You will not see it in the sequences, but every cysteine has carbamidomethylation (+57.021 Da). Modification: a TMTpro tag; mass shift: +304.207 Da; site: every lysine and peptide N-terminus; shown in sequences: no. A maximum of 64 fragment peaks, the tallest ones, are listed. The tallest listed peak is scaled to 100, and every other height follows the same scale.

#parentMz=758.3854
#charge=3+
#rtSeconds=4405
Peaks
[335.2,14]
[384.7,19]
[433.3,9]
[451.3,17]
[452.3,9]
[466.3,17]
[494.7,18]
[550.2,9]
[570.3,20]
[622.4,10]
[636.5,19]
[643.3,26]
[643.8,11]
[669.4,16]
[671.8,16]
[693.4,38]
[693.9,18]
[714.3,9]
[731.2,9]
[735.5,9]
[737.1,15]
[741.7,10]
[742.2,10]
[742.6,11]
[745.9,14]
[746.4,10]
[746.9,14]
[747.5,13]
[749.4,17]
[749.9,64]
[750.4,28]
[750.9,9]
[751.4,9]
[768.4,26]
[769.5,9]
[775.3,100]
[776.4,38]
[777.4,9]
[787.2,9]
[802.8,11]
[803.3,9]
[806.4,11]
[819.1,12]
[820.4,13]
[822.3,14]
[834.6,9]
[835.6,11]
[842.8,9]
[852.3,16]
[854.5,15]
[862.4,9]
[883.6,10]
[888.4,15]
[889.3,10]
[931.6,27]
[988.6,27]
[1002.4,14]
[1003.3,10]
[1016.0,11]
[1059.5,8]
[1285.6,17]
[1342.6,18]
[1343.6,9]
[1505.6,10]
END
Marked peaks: y(5) = 550.2, y(7) = 775.3, y(8) = 888.4, y(9) = 1002.4, y(11) = 1285.6, y(11)++ = 643.3, y(12) = 1342.6, y(12)++ = 671.8, y(13) = 1505.6, y(14)++ = 802.8, y(15)++ = 852.3, b(1) = 433.3, b(2) = 570.3, b(3) = 669.4, b(3)++ = 335.2, b(4) = 768.4, b(4)++ = 384.7, b(5) = 931.6, b(5)++ = 466.3, b(6) = 988.6, b(6)++ = 494.7, b(8)++ = 636.5, b(9)++ = 693.4, b(10)++ = 749.9, b(12)++ = 862.4, b(15)++ = 1016.0, b(16)++ = 1059.5, b(4) isotope = 769.5, y(7) isotope = 776.4, y(8) isotope = 889.3, y(9) isotope = 1003.3, y(12) isotope = 1343.6
Likeliest peptide: QHVVYGPWNLPQSGYSH
ID confidence: 99%
Mods: only the fixed ones
Mass error: -0.3 ppm
Share of listed intensity explained: 64%
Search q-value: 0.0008
Protein's organism: Macaca mulatta
Residues whose order the peaks leave open: P7-W8, P11-Q12, S13-Y15

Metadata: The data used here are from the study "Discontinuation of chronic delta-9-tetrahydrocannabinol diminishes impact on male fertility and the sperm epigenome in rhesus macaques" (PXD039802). Origin (species): Macaca mulatta. Sample details: run type: fraction series; material: seminal fluid; mixed conditions: pre-THC, moderate THC, heavy THC and post-discontinuation samples plus pooled reference. Protease for the digest: trypsin. MS/MS acquired on Orbitrap Fusion. Fragment tolerance: 0.5 m/z.